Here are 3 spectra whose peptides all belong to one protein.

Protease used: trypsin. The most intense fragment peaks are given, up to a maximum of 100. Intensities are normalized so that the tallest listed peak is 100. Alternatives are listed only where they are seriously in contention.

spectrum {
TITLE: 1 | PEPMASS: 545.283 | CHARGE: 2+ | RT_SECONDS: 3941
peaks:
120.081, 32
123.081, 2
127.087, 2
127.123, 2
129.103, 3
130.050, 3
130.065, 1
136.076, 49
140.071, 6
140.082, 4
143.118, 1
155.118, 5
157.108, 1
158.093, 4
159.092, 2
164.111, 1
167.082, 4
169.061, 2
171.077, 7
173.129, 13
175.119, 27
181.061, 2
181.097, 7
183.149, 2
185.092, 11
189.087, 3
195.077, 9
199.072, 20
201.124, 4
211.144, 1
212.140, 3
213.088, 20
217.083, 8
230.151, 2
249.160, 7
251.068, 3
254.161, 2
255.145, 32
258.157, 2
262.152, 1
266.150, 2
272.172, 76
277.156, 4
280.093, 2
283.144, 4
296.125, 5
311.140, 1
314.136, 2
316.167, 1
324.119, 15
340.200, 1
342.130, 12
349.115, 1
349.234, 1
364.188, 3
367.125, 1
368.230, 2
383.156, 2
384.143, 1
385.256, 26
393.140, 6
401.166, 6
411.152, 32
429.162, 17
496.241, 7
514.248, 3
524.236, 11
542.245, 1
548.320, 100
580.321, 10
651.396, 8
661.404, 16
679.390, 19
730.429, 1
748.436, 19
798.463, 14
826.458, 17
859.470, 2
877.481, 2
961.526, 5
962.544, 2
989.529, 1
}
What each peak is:
- y1 +R, 175.119
- y2 +P, 272.172
- y3 +I, 385.256
- y4 +Y, 548.320
- y5 +I, 661.404
- y6 +S, 748.436
- y7 +E, 877.481
- b2 +[Gln->pyro-Glu]-QT, 213.088
- b3 +E, 342.130
- b4 +S, 429.162
- b5 +I, 542.245
- y1-H2O, 157.108
- y1-NH3, 158.093
- y2-H2O, 254.161
- y2-NH3, 255.145
- y3-NH3, 368.230
- y4-NH3++, 266.150
- y6-H2O, 730.429
- y7-H2O, 859.470
- b2-H2O, 195.077
- b3-H2O, 324.119
- b4-H2O, 411.152
- b5-H2O, 524.236
- a2, 185.092
- a3, 314.136
- a4, 401.166
- a5, 514.248
- internal SI-CO, 173.129
- internal IP-CO, 183.149
- internal ES-CO, 189.087
- internal ES-H2O, 199.072
- internal SI, 201.124
- internal IP, 211.144
- internal ES, 217.083
- internal IY-CO, 249.160
- internal IY, 277.156
- internal SIY, 364.188
- immonium Y, 136.076
What it could be:
* [Gln->pyro-Glu]-QTESIYIPR: 99%

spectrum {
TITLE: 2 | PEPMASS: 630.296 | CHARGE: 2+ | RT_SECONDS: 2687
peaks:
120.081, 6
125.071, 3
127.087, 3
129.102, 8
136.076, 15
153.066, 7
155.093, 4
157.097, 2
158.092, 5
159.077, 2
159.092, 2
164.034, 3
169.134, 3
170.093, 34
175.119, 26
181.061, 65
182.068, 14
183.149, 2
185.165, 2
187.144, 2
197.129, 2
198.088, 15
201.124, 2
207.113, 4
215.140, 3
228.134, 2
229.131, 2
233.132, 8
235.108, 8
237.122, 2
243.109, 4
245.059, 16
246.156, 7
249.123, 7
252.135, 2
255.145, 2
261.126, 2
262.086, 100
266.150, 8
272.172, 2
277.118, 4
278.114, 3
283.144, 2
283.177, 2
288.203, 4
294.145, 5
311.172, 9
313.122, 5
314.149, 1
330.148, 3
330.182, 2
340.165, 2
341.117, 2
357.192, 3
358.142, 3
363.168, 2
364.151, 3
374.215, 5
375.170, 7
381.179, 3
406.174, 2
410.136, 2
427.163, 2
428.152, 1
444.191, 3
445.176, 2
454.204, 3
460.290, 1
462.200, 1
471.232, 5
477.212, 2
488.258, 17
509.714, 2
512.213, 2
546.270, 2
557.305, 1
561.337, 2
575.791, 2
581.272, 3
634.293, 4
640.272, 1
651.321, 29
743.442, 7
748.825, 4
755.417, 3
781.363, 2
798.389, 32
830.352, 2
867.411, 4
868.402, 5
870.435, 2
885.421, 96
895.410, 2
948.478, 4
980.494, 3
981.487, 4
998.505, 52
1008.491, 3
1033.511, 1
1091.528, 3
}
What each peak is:
- y1 +R, 175.119
- y2 +A, 246.156
- y3 +Q, 374.215
- y4 +N, 488.258
- y5 +Y, 651.321
- y6 +F, 798.389
- y7 +S, 885.421
- y8 +I, 998.505
- b2 +NM[Oxidation], 262.086
- b3 +I, 375.170
- b4 +S, 462.200
- y1-NH3, 158.092
- y2-NH3, 229.131
- y3-NH3, 357.192
- y4-NH3, 471.232
- y5-NH3, 634.293
- y6-NH3, 781.363
- y7-H2O, 867.411
- y7-NH3, 868.402
- y8-H2O, 980.494
- y8-NH3, 981.487
- b2-CH4SO, 198.088
- b2-NH3, 245.059
- b3-CH4SO, 311.172
- b3-NH3, 358.142
- b4-H2O, 444.191
- b4-NH3, 445.176
- internal IS, 201.124
- internal SF-CO, 207.113
- internal M[Oxidation]I-CO, 233.132
- internal SF, 235.108
- internal NQ, 243.109
- internal M[Oxidation]I, 261.126
- internal YN, 278.114
- internal YNQ, 406.174
- internal YNQA, 477.212
- internal SFYN, 512.213
- immonium F, 120.081
- immonium Y, 136.076
What it could be:
* NM[Oxidation]ISFYNQAR: 99%

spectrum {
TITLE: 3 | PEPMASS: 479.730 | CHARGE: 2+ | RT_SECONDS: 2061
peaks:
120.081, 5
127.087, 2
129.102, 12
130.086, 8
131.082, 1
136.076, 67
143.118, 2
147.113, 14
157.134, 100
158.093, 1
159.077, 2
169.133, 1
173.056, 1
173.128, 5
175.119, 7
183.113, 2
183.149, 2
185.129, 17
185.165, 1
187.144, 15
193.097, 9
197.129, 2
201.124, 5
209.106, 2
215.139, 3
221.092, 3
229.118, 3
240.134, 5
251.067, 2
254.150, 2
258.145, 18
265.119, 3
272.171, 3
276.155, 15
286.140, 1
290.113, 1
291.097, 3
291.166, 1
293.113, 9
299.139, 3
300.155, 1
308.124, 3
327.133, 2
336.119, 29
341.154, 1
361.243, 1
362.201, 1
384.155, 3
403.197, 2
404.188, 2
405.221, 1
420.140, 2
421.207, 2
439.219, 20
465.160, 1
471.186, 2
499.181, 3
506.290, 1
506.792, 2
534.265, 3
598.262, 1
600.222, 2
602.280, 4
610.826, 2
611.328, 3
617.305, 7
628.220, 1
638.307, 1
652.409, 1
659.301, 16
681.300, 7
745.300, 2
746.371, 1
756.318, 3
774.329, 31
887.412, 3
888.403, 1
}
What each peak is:
- y1 +K, 147.113
- y2 +E, 276.155
- y3 +Y, 439.219
- y4 +Y, 602.280
- y5 +G, 659.301
- y6 +D, 774.329
- y7 +L, 887.412
- b2 +AL, 185.129
- b3 +D, 300.155
- y1-H2O, 129.102
- y1-NH3, 130.086
- y2-H2O, 258.145
- y3-H2O, 421.207
- y6-H2O, 756.318
- a2, 157.134
- internal DG, 173.056
- internal GY-CO, 193.097
- internal LD-CO, 201.124
- internal GY, 221.092
- internal LD, 229.118
- internal YE-CO, 265.119
- internal LDG, 286.140
- internal YE, 293.113
- internal YY-CO, 299.139
- internal YY, 327.133
- internal DGY, 336.119
- internal GYY, 384.155
- internal DGYY, 499.181
- immonium Y, 136.076
What it could be:
* ALDGYYEK: 99%

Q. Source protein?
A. H(+)-transporting two-sector ATPase (PTSG_05568, F2UBK7, Salpingoeca rosetta).

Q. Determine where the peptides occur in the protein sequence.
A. QTESIYIPR (104-112), ALDGYYEK (453-460), NMISFYNQAR (536-545).

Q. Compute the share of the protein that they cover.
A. 4% of the sequence (27 out of 610 residues).